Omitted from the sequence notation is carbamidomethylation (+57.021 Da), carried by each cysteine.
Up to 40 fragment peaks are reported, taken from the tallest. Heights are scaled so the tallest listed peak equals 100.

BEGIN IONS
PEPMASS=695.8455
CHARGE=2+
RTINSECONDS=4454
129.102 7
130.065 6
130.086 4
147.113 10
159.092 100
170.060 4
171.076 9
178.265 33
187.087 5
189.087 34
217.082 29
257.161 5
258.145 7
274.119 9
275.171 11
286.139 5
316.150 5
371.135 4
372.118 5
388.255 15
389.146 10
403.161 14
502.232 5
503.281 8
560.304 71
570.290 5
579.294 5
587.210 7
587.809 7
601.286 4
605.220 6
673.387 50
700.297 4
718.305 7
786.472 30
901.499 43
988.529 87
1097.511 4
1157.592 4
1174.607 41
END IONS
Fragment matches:
147.11  y1 +K
275.17  y2 +Q
388.26  y3 +L
503.28  y4 +D
560.30  y5 +G
673.39  y6 +L
786.47  y7 +L
901.50  y8 +D
988.53  y9 +S
1174.61  y10 +W
587.81  y10^2
217.08  b2 +SE
403.16  b3 +W
605.22  b5 +SD
718.31  b6 +L
129.10  y1-H2O
130.09  y1-NH3
257.16  y2-H2O
258.15  y2-NH3
1157.59  y10-NH3
579.29  y10-NH3^2
587.21  b5-H2O
700.30  b6-H2O
189.09  a2
274.12  internal WS
286.14  internal LGD
316.15  internal SDL
371.14  internal WSD-H2O
389.15  internal WSD
502.23  internal WSDL
159.09  W immonium
Hits:
  SEWSDLLGDLQK	99%
Formula: C61H95N15O22
Calculated mass: 1389.6776 Da
Precursor mass error: -0.8 ppm
Bond coverage: 10 of 11

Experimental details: Sample details: organism: Papio (baboon). The peptides result from digestion with trypsin. Spectra from Orbitrap Fusion Lumos, fragmentation method HCD.